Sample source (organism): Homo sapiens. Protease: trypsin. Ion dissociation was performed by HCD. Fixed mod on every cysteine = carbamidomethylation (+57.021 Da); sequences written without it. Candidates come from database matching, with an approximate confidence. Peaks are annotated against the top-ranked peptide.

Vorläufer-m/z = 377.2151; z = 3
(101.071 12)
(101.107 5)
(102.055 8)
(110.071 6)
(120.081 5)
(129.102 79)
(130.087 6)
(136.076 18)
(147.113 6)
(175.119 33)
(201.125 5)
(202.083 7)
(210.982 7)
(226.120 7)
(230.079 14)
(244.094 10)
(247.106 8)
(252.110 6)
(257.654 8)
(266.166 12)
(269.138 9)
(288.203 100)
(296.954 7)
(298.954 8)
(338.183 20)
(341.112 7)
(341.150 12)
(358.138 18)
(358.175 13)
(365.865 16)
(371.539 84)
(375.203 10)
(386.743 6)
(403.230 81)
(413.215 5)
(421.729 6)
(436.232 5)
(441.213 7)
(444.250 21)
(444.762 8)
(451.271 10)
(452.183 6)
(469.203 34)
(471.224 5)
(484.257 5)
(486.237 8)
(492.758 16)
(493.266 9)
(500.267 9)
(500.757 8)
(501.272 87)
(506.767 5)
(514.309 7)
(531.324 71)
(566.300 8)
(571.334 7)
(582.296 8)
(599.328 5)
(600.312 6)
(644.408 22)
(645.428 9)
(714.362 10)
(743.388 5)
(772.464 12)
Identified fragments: y1 +R 175.119; y2 +L 288.203; y3 +D 403.230; y4 +K 531.324; y4(2+) 266.166; y5 +I 644.408; y6 +Q 772.464; y7(2+) +D 444.250; y8(2+) +N 501.272; b3 +KND 358.175; y4-17(2+) 257.654; y8-17(2+) 492.758; b2-17 226.120; b3-17 341.150; b4-17 469.203; a1 101.107; parent-17(3+) 371.539; internal ND-28 202.083; internal ND 230.079; internal DQ 244.094; internal NDQ 358.138; Imm-Q 101.071
Rank 1: KNDQIKDLR
ID confidence: 99%
Elemental formula: C47H84N16O16
Monoisotopic mass: 1128.6251 Da
Error: -1.5 ppm
Intensity explained: 63%
Bonds covered: 8 of 8
Protein match: Leucine zipper transcription factor-like protein 1 (LZTFL1, Q9NQ48)
Measured neutral mass: 1128.623 Da
Residues whose order the peaks leave open: none